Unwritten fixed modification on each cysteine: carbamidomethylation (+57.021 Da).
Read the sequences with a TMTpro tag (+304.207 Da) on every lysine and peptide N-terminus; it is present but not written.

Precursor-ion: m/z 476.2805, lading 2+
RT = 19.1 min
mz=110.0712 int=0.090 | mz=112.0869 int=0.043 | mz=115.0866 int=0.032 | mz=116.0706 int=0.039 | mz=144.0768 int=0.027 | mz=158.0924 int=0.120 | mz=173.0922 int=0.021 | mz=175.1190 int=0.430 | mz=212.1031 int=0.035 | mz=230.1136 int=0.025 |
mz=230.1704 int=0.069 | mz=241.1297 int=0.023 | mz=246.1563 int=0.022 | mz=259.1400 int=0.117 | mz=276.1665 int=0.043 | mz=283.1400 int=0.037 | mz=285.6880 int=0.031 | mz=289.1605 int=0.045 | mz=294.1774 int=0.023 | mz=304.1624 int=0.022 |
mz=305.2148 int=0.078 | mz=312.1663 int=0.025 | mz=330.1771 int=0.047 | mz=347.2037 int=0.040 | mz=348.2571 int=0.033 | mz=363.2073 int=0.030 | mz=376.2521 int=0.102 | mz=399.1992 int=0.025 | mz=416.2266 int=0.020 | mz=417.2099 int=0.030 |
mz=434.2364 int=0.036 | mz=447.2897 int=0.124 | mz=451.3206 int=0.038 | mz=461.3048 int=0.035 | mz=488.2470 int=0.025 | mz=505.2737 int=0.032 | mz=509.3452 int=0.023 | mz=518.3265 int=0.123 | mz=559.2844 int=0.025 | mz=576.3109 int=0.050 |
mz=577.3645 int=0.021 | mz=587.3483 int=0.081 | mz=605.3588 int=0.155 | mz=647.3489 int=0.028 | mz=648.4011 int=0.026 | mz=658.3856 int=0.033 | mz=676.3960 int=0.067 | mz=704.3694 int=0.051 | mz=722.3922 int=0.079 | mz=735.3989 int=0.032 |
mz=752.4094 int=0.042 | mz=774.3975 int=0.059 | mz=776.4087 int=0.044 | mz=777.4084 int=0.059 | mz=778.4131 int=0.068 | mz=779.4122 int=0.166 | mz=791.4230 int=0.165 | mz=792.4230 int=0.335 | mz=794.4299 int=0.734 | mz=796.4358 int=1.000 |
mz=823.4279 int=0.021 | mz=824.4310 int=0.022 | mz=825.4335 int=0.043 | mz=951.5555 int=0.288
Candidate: AAASATR
Estimated confidence: 99%
Mods: only the fixed ones; Mass error: -0.6 ppm; Share of listed intensity explained: 38%; Residues whose order the peaks leave open: none
Identified fragments:
| m/z | ion |
|---|---|
| 175.1190 | y1 |
| 951.5555 | precursor |
| 605.3588 | b4 |
| 447.2897 | b2 |
| 518.3265 | b3 |
| 158.0924 | y1-NH3 |
| 259.1400 | y2-NH3 |
| 376.2521 | b1 |
| 587.3483 | b4-H2O |
| 305.2148 | cleaved tag |
| 676.3960 | b5 |
| 576.3109 | y6 |
| 330.1771 | y3-NH3 |
| 276.1665 | y2 |
| 112.0869 | immonium R-NH3 |
| 347.2037 | y3 |
| 434.2364 | y4 |
| 212.1031 | int AAS-H2O |
| 348.2571 | a1 |
| 658.3856 | b5-H2O |
| 505.2737 | y5 |
| 417.2099 | y4-NH3 |
| 648.4011 | a5 |
| 230.1136 | int AAS |
| 559.2844 | y6-NH3 |
| 488.2470 | y5-NH3 |
| 577.3645 | a4 |
| 416.2266 | y4-H2O |

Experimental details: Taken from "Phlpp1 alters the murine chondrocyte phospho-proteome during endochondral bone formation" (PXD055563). This sample is of Mus musculus origin. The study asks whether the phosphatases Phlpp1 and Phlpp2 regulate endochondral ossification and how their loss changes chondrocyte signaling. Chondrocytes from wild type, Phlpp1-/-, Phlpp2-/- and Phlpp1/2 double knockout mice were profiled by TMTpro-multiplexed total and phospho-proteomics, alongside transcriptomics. Sample details: material: chondrocytes; extract: total protein (unenriched); fraction: 08. Digestion protease: trypsin. Instrument | Orbitrap Fusion Lumos.